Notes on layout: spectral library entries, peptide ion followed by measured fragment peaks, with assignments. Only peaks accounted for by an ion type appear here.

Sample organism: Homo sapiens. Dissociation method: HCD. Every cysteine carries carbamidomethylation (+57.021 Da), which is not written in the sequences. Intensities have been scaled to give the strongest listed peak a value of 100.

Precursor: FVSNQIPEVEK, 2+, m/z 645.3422
[120.081:48] = immonium F
[129.103:5] = y1-H2O
[147.113:6] = y1
[202.083:5] = int(SN)
[219.150:79] = a2
[227.103:4] = int(PE)
[243.110:5] = int(NQ)
[247.145:25] = b2
[258.145:5] = y2-H2O
[276.157:6] = y2
[326.172:5] = int(PEV)
[330.142:15] = int(SNQ)
[375.227:9] = y3
[443.225:7] = int(SNQI)
[455.215:12] = int(PEVE)
[504.269:2] = y4
[559.256:5] = b5-NH3
[576.282:5] = b5
[583.310:2] = y5-H2O
[601.320:100] = y5
[636.836:2] = p-NH3²⁺
[714.403:22] = y6
[825.442:7] = y7-NH3
[842.461:8] = y7
[956.508:9] = y8
[1026.513:7] = y9-NH3
[1043.540:57] = y9
How sure: 99%

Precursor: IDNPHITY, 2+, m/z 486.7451
[110.072:22] = immonium H
[136.076:32] = immonium Y
[182.082:48] = y1
[201.124:56] = a2
[207.125:15] = int(PH-CO)
[215.140:12] = int(IT)
[223.156:31] = int(HI-CO)
[229.119:75] = b2
[230.079:14] = int(DN)
[235.120:83] = int(PH)
[251.151:59] = int(HI)
[283.130:32] = y2
[343.163:8] = b3
[348.204:27] = int(PHI)
[349.164:21] = int(NPH)
[352.198:13] = int(HIT)
[449.254:14] = int(PHIT)
[462.248:15] = int(NPHI)
[464.190:84] = int(DNPH)
[515.264:10] = y4-H2O
[533.274:56] = y4
[549.281:34] = a5
[559.265:8] = b5-H2O
[560.253:13] = b5-NH3
[577.275:100] = b5
[612.315:10] = y5-H2O
[630.327:72] = y5
[690.362:10] = b6
[726.363:6] = y6-H2O
[727.350:6] = y6-NH3
[744.368:20] = y6
[773.398:9] = b7-H2O
[791.411:8] = b7
[841.388:8] = y7-H2O
[842.374:11] = y7-NH3
[859.397:71] = y7
How sure: 99%

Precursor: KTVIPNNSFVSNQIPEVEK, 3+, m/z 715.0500
[120.081:21] = immonium F
[129.103:10] = y1-H2O
[147.113:6] = y1
[173.129:17] = int(TV-CO)
[201.124:25] = int(TV)
[202.083:6] = int(NS)
[212.104:5] = int(PN)
[227.103:9] = int(PE)
[243.110:6] = int(NQ)
[258.146:5] = y2-H2O
[276.156:7] = y2
[314.209:5] = int(TVI)
[326.145:6] = int(PNN)
[326.173:6] = int(PEV)
[330.141:9] = int(SNQ)
[375.224:11] = y3
[413.180:7] = int(PNNS)
[414.307:6] = a4
[418.736:6] = b8-H2O²⁺
[424.294:7] = b4-H2O
[427.742:6] = b8²⁺
[442.303:35] = b4
[455.216:11] = int(PEVE)
[560.247:7] = int(PNNSF)
[583.312:6] = y5-H2O
[601.320:100] = y5
[653.401:4] = b6
[659.315:11] = int(PNNSFV)
[767.446:5] = b7
[825.445:6] = y7-NH3
[836.466:6] = b8-H2O
[837.456:4] = b8-NH3
[854.474:14] = b8
[956.507:9] = y8
[983.529:17] = b9-H2O
[1001.545:22] = b9
[1026.514:9] = y9-NH3
[1043.541:31] = y9
[1100.621:12] = b10
[1142.603:11] = y10
How sure: 99%

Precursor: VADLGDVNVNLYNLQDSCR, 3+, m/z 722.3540
[101.072:4] = immonium Q
[136.077:100] = immonium Y
[143.119:31] = a2
[171.114:33] = b2
[175.120:19] = y1
[186.125:8] = int(VN-CO)
[200.141:25] = int(NL-CO)
[201.125:20] = int(DL-CO)
[214.120:21] = int(VN)
[228.136:17] = int(NL)
[229.120:6] = int(DL)
[278.115:19] = int(YN)
[286.141:57] = b3
[313.188:5] = int(VNV)
[328.161:7] = int(NVN)
[371.232:5] = a4
[399.227:13] = b4
[422.182:40] = y3
[537.212:42] = y4
[553.266:5] = b6-H2O
[571.275:23] = b6
[647.267:6] = y5-H2O
[648.241:6] = y5-NH3
[665.269:76] = y5
[670.347:17] = b7
[766.378:5] = b8-H2O
[778.355:43] = y6
[784.388:26] = b8
[875.376:21] = y7-NH3
[883.453:8] = b9
[892.396:93] = y7
[980.468:7] = b10-NH3
[997.490:20] = b10
[1038.435:16] = y8-NH3
[1055.464:66] = y8
[1110.573:21] = b11
[1168.529:17] = y9
[1265.555:6] = y10-NH3
[1282.579:20] = y10
How sure: 99%